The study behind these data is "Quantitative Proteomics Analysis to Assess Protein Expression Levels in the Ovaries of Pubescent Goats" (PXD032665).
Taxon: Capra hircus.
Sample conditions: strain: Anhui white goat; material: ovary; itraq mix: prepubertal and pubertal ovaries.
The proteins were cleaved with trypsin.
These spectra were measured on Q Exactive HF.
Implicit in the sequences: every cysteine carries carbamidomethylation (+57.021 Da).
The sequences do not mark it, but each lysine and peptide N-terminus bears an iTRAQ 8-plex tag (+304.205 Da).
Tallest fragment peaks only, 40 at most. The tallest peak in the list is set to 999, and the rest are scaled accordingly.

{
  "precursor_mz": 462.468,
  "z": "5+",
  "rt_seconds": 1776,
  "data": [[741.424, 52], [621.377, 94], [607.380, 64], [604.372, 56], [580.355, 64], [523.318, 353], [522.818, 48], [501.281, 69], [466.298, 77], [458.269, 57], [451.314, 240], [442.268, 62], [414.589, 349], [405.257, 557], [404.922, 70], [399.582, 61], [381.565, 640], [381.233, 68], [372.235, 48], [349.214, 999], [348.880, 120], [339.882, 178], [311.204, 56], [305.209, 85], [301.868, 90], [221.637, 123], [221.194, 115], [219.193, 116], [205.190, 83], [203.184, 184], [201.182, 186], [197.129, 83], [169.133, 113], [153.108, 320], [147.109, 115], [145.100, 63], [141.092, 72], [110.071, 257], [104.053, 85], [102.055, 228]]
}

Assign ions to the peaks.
[(451.314, "y1+"), (580.355, "y2+"), (442.268, "b1+"), (221.637, "b1++"), (466.298, "b3++"), (311.204, "b3+++"), (523.318, "b4++"), (349.214, "b4+++"), (381.565, "b5+++"), (621.377, "b6++"), (414.589, "b6+++"), (458.269, "b7+++"), (501.281, "b8+++"), (169.133, "internal PV-CO"), (197.129, "internal PV"), (102.055, "imm. E"), (104.053, "imm. M"), (110.071, "imm. H"), (305.209, "whole tag")]

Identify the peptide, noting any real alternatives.
HGKNPVMELNEK, very strong, 99%

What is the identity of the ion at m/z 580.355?
m/z 580.355 is y2+: the last 2 residues (EK), charge 1+.

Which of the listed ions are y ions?
y1 and y2.

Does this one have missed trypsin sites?
1: after K3.